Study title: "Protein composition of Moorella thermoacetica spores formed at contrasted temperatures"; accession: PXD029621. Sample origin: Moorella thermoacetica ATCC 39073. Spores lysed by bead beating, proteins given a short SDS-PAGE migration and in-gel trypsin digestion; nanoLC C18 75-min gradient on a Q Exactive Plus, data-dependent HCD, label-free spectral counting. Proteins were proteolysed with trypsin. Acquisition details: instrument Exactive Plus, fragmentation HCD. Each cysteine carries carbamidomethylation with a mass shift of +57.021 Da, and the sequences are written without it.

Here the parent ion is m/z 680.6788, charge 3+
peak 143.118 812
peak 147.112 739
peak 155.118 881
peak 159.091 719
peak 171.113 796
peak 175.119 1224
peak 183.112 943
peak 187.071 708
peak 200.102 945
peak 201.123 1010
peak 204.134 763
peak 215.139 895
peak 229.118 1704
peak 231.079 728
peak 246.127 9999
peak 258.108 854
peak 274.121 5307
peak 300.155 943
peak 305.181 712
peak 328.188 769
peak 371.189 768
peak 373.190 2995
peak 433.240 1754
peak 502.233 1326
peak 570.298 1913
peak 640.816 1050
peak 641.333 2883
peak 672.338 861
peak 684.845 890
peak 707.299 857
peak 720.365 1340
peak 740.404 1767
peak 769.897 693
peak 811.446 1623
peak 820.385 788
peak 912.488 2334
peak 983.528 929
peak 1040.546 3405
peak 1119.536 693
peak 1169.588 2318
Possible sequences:
- CLVEVAAQEGATAVAHGATGK (near certain, 99%)
Formula: C85H142N26O30S; Precursor error: +2.0 ppm; Precursor neutral mass: 2039.015 Da; Order taken from the database: C1-L2, A7-Q8, G17-A18
Interpreted peaks: 143.118: internal VA-CO; 147.112: y1; 171.113: internal VA; 187.071: internal EG; 200.102: internal AQ; 201.123: internal VE-CO; 204.134: y2; 229.118: internal VE; 246.127: a2; 258.108: internal QE; 274.121: b2; 300.155: internal EVA; 305.181: y3; 328.188: internal VEV; 371.189: internal EVAA; 373.190: b3; 433.240: y5; 502.233: b4; 570.298: y6; 640.816: y14-NH3^2; 641.333: y7; 672.338: b6; 684.845: y15^2; 720.365: y16^2; 740.404: y8; 769.897: y17^2; 811.446: y9; 912.488: y10; 983.528: y11; 1040.546: y12; 1169.588: y13